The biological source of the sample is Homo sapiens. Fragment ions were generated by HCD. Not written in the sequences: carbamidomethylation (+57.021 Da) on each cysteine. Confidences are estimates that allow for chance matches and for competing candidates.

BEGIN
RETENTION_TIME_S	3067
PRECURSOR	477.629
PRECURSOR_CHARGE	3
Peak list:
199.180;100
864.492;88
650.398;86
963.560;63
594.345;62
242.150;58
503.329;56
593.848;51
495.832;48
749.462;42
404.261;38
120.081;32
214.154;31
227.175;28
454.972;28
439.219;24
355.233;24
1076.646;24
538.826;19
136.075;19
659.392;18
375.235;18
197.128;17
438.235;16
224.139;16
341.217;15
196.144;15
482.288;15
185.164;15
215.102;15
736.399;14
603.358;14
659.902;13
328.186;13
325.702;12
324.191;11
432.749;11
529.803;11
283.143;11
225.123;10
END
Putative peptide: ILQLVDVFVTRK 0.99
Modified residues: none; Species: Homo sapiens; Stretches of unproven order: T10-K12
Labelled peaks: imm F (120.081) | a2 (199.180) | int. LQ-CO (214.154) | int. VD (215.102) | b2 (227.175) | int. LQ (242.150) | y5^2+ (325.702) | int. LVD (328.186) | int. QLV (341.217) | b3 (355.233) | y6^2+ (375.235) | y3 (404.261) | y7^2+ (432.749) | y8^2+ (482.288) | y4 (503.329) | y9^2+ (538.826) | y10-H2O^2+ (593.848) | y10-NH3^2+ (594.345) | y5 (650.398) | y11^2+ (659.392) | y6 (749.462) | y7 (864.492) | y8 (963.560) | y9 (1076.646)